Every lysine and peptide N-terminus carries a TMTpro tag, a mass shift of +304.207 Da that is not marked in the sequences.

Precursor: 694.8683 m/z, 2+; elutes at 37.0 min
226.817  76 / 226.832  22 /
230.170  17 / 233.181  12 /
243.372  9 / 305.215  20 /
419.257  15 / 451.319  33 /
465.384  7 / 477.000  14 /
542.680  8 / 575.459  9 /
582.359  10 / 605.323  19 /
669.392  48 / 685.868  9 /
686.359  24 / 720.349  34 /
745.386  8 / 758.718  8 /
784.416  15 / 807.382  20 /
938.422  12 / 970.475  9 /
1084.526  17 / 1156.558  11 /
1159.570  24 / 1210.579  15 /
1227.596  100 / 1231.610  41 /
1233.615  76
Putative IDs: {"NGEDSMK": 0.99}
Modifications: only the fixed ones; Calculated monoisotopic mass: 1387.7263 Da; Explained intensity: 36%; Bond coverage: 5 of 6; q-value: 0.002; Protein match: diguanylate cyclase (pleD, Q6MQU2); Residues whose order the peaks leave open: G2-E3
Identified fragments: [(305.215, "whole tag"), (419.257, "b1"), (451.319, "y1"), (582.359, "y2"), (605.323, "b3"), (669.392, "y3"), (685.868, "p-H2O^2"), (686.359, "p-NH3^2"), (720.349, "b4"), (784.416, "y4"), (807.382, "b5"), (938.422, "b6"), (970.475, "y6")]

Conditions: Digestion enzyme: trypsin. The peptides were measured on Orbitrap Fusion Lumos.